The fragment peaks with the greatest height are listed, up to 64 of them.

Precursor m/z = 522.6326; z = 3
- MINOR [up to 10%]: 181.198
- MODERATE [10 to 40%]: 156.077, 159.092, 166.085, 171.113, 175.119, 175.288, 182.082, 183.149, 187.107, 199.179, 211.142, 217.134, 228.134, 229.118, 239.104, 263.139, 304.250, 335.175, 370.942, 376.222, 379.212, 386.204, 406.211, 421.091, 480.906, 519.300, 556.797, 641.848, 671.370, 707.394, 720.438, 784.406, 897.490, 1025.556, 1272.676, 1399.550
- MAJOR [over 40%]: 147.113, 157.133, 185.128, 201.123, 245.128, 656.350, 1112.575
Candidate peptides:
  IAVGISGAIQHLAGMK, probability 99%
Monoisotopic mass: 1564.8759 Da
Precursor error: +0.0 ppm
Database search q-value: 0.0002
Protein: Electron transfer flavoprotein subunit alpha, mitochondrial (ETFA, P13804)
Location: 276-291
Observed mass: 1564.876 Da
Residues the ladder does not order: I1-A2, G4-I5, G7-A8, G14-M15
Peak identities:
- y1, 147.11
- a2, 157.13
- internal-AV, 171.11
- b2, 185.13
- internal-IS, 201.12
- internal-AVG, 228.13
- y3, 335.18
- y4, 406.21
- y5, 519.30
- y11^2+, 556.80
- y13^2+, 641.85
- y6, 656.35
- y7, 784.41
- y8, 897.49
- y10, 1025.56
- y11, 1112.58

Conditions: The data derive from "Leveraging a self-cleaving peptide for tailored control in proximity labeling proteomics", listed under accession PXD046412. Sample organism: Homo sapiens. The study tests a T2A self-cleaving peptide and a non-cleavable mutant as matched controls for TurboID proximity labeling, so that the protein of interest is present in both experimental and control setups. It is applied to find interactors of the glucocorticoid receptor and the SARS-CoV-2 nucleocapsid and NSP7 proteins in doxycycline-inducible human cells. The sample: material: cells; extract: streptavidin pull-down of biotinylated proteins. Digest: trypsin. Data were collected on Q Exactive HF. The software merged each recognised isotope cluster into one peak at charge 1.